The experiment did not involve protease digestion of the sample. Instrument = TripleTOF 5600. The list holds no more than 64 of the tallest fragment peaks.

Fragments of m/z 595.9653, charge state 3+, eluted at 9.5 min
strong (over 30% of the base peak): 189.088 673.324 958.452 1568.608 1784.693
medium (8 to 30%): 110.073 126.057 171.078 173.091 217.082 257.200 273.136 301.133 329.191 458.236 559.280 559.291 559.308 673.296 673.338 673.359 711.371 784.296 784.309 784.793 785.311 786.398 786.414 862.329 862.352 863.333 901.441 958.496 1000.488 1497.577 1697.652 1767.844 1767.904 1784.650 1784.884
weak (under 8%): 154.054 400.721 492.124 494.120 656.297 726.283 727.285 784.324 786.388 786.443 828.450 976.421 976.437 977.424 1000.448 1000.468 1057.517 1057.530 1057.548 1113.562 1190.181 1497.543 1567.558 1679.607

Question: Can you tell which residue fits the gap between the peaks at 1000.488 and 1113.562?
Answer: The gap comes to 113.074. The residue that fits is leucine or isoleucine (L/I), residue mass 113.084.

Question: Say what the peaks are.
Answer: 110.073 -> imm H, 173.091 -> y2, 273.136 -> a2, 301.133 -> b2, 329.191 -> y3, 458.236 -> y4, 559.280 -> y5, 656.297 -> y6-NH3, 673.324 -> y6, 711.371 -> b6-H2O, 786.414 -> y7, 828.450 -> b7, 901.441 -> y8, 958.452 -> y9, 1000.488 -> b9, 1057.530 -> y10, 1113.562 -> b10

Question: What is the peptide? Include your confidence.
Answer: HYKQATVGDINTERPG
Estimated probability: 0.99

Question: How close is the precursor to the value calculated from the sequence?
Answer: The error is -3.6 ppm relative to the theoretical m/z of 595.9675.

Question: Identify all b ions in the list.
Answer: b2, b7, b9 and b10.

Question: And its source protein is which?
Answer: Acyl-CoA-binding protein (DBI, P07108), residues 31 to 46.

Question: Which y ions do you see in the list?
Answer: y2, y3, y4, y5, y6, y7, y8, y9 and y10.